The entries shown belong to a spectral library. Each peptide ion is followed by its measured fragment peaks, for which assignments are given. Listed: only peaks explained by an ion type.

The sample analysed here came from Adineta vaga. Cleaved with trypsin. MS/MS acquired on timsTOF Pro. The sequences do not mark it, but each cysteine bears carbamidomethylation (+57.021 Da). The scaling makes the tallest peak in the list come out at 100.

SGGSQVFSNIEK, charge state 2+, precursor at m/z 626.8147
276.156; 16.1 y2+
417.176; 15.2 b5+
462.239; 16.9 internal SQVF
482.759; 13.5 y8++
488.249; 10.1 a6+
503.283; 12.0 y4+
516.235; 10.0 b6+
590.318; 38.4 y5+
663.309; 14.9 b7+
737.387; 100.0 y6+
836.451; 61.1 y7+
946.501; 8.7 y8-H2O+
947.492; 24.8 y8-NH3+
964.515; 21.6 y8+
ID confidence: 0.99

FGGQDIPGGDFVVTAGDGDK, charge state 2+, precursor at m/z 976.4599
358.139; 2.6 internal GGQD
390.178; 4.0 b4+
487.193; 12.4 b5-H2O+
491.214; 5.8 y5+
505.206; 20.6 b5+
562.247; 3.3 y6+
573.268; 8.2 internal PGGDFV
590.294; 21.2 a6+
600.279; 6.9 b6-H2O+
601.265; 9.7 b6-NH3+
618.289; 47.5 b6+
663.293; 12.5 y7+
762.368; 6.4 y8+
861.433; 2.3 y9+
1008.506; 3.0 y10+
1237.575; 3.9 y13+
1334.624; 45.0 y14+
1447.707; 4.7 y15+
1747.821; 3.6 y18+
1951.920; 100.0 precursor+
ID confidence: 0.99

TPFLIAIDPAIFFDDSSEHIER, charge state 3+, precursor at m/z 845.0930
282.180; 6.2 internal PAI
328.166; 6.9 b3-H2O+
346.178; 20.4 b3+
397.209; 6.4 internal AIDP
410.171; 6.3 internal FFD
417.244; 6.0 y3+
431.266; 7.2 a4+
459.261; 36.5 b4+
542.334; 6.1 internal PFLIA
544.350; 15.3 a5+
554.309; 14.0 y4+
572.344; 23.8 b5+
625.371; 5.8 b6-H2O+
643.383; 24.2 b6+
756.469; 16.9 b7+
770.379; 10.8 y6+
857.412; 13.5 y7+
871.498; 32.5 b8+
1039.584; 37.4 b10+
1087.464; 27.1 y9+
1152.671; 6.4 b11+
1234.538; 47.9 y10+
1381.605; 31.0 y11+
1494.682; 6.7 y12+
1662.782; 49.2 y14+
1777.805; 26.8 y15+
1890.896; 39.0 y16+
1961.926; 46.7 y17+
2075.006; 47.3 y18+
2188.097; 28.8 y19+
2318.155; 7.3 y20-NH3+
2335.155; 8.6 y20+
2432.228; 8.2 y21+
2533.265; 100.0 precursor+
ID confidence: 0.99

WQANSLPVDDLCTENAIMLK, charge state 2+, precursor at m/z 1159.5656
315.147; 1.6 b2+
386.178; 2.0 b3+
391.236; 2.9 y3+
570.226; 1.1 b5-NH3+
587.257; 3.6 b5+
654.325; 2.1 y11++
672.348; 5.6 a6+
682.333; 5.2 b6-H2O+
683.315; 6.1 b6-NH3+
689.406; 2.3 y6+
700.342; 12.2 b6+
797.391; 1.8 b7+
896.463; 1.5 b8+
919.493; 1.4 y8+
1618.786; 3.3 y14+
2318.115; 100.0 precursor+
ID confidence: 0.99

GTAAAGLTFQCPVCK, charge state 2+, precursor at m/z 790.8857
212.104; 10.9 b3-H2O+
276.134; 49.1 internal FQ
301.151; 22.0 b4+
307.141; 20.4 y2+
343.196; 10.0 internal AGLT
354.181; 13.3 b5-H2O+
372.190; 30.1 b5+
411.199; 27.3 b6-H2O+
503.266; 100.0 y4+
524.287; 34.3 b7-H2O+
542.292; 25.2 b7+
625.327; 13.0 b8-H2O+
643.340; 19.1 b8+
663.292; 67.3 y5+
676.326; 16.0 y12++
781.871; 9.5 precursor-H2O++
900.457; 13.9 b10-H2O+
918.466; 11.8 b10+
938.420; 55.8 y7+
1039.469; 92.5 y8+
1060.494; 9.8 b11-H2O+
1152.559; 25.1 y9+
1209.574; 84.4 y10+
1280.610; 53.3 y11+
ID confidence: 0.99

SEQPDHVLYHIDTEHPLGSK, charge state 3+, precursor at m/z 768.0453
345.140; 4.6 b3+
501.303; 5.1 y5+
638.364; 2.1 y6+
698.848; 1.9 y12++
793.346; 1.1 b7+
868.458; 2.8 y8+
873.451; 2.3 y15++
906.435; 2.2 b8+
983.478; 4.1 y9+
1069.490; 3.0 b9+
1096.562; 3.2 y10+
1178.558; 3.3 a10+
1206.557; 7.4 b10+
1233.614; 3.4 y11+
1319.640; 4.3 b11+
1434.667; 2.7 b12+
1509.776; 1.4 y13+
1608.827; 1.9 y14+
1773.821; 1.5 a15+
1801.811; 2.4 b15+
1860.917; 2.1 y16+
1939.967; 2.5 y17-H2O+
1957.977; 33.9 y17+
2011.954; 2.0 b17+
2068.018; 18.8 y18-H2O+
2086.034; 2.2 y18+
2156.008; 1.5 b19+
2302.113; 100.0 precursor+
ID confidence: 0.99